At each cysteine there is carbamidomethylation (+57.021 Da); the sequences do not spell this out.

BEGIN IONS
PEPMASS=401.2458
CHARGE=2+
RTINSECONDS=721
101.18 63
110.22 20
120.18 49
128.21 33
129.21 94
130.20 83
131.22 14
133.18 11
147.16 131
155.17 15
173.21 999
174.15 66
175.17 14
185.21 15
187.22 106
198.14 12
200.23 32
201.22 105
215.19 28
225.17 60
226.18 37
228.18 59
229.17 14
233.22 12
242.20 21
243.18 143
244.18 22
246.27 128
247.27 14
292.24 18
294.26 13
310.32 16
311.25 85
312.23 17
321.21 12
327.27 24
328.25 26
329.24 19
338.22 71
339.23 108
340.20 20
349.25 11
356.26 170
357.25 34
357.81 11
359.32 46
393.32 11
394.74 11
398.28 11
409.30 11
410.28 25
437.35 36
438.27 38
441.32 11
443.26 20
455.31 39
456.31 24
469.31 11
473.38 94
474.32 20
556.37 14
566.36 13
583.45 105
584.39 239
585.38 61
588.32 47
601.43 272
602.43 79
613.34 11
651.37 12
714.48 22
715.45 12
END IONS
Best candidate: SLQNIVK (firm)
Chemical formula: C35H64N10O11
Precursor error: +1.8 ppm
Backbone bonds with an ion: 6 of 6
Protein: Probable transcription termination protein NusA (nusA, A9A465)
Protein positions: 60-66
Protein's organism: Nitrosopumilus maritimus
Observed mass: 800.477 Da
Order not shown by the fragments: none
Fragment annotation: y1-H2O (129.21), y1 (147.16), a2 (173.21), b2 (201.22), y2-H2O (228.18), y2 (246.27), b3-H2O (311.25), y3 (359.32), b4 (443.26), y4-H2O (455.31), y4 (473.38), y4 isotope (474.32), y5-H2O (583.45), y5-NH3 (584.39), y5-NH3 isotope (585.38), y5 (601.43), y5 isotope (602.43), y6 (714.48), y6 isotope (715.45)

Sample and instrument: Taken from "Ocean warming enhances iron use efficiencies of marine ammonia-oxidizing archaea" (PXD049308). In terms of species, the sample is from Nitrosopumilus maritimus SCM1. Conditions of this sample: strain: SCM1; material: whole cells; medium: trace metal clean medium with 1 mM ammonia. Digested with trypsin. MS/MS acquired on Orbitrap Fusion. Low-resolution MS/MS; allow 0.5 m/z on fragment masses.